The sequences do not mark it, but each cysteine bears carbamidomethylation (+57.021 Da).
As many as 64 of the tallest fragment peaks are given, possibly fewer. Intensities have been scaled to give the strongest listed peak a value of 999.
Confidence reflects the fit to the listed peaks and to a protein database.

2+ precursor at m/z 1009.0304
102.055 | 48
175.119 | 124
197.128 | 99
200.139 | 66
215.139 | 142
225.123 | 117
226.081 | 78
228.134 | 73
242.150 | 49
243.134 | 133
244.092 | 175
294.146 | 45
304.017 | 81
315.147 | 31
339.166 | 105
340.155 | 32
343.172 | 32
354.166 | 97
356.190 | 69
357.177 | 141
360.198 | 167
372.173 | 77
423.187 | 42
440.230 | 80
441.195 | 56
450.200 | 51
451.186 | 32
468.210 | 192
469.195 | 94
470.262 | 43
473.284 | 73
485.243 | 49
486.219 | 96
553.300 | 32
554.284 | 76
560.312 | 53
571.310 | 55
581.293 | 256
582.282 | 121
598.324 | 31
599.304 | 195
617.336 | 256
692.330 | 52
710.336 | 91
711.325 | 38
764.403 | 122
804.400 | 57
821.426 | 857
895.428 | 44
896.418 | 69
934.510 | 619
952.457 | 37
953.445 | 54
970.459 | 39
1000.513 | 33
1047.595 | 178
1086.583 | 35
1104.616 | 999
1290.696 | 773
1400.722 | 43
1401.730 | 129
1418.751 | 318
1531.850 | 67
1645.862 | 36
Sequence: ELENLQWGIIGFGSIGQR
Match probability: 0.99
Modifications: none
Explained intensity: 90%
Cleavages seen: 15 of 17
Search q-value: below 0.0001
Order not shown by the fragments: E1-L2, G16-Q17
Ion assignments: 102.055 a1; 175.119 y1; 200.139 int. NL-CO; 215.139 a2; 225.123 b2-H2O; 226.081 int. EN-H2O; 228.134 int. NL; 242.150 int. LQ; 243.134 b2; 244.092 int. EN; 315.147 int. QW; 339.166 int. LEN-H2O; 343.172 y3-NH3; 354.166 b3-H2O; 356.190 int. NLQ; 357.177 int. LEN; 360.198 y3; 372.173 b3; 468.210 b4-H2O; 469.195 b4-NH3; 470.262 int. LENL; 473.284 y4; 486.219 b4; 560.312 y5; 571.310 a5; 581.293 b5-H2O; 582.282 b5-NH3; 599.304 b5; 617.336 y6; 710.336 b6-NH3; 764.403 y7; 804.400 y8-NH3; 821.426 y8; 895.428 b7-H2O; 896.418 b7-NH3; 934.510 y9; 952.457 b8-H2O; 953.445 b8-NH3; 970.459 b8; 1000.513 prec-NH3++; 1047.595 y10; 1104.616 y11; 1290.696 y12; 1400.722 b12; 1401.730 y13-NH3; 1418.751 y13; 1531.850 y14

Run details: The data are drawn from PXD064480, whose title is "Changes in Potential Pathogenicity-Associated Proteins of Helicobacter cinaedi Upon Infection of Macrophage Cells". The sample under study is from Helicobacter cinaedi CCUG 18818 = ATCC BAA-847. Conditions of this sample: strain: ATCC BAA-847. Digestion protease: trypsin. Spectrometer: Q Exactive HF.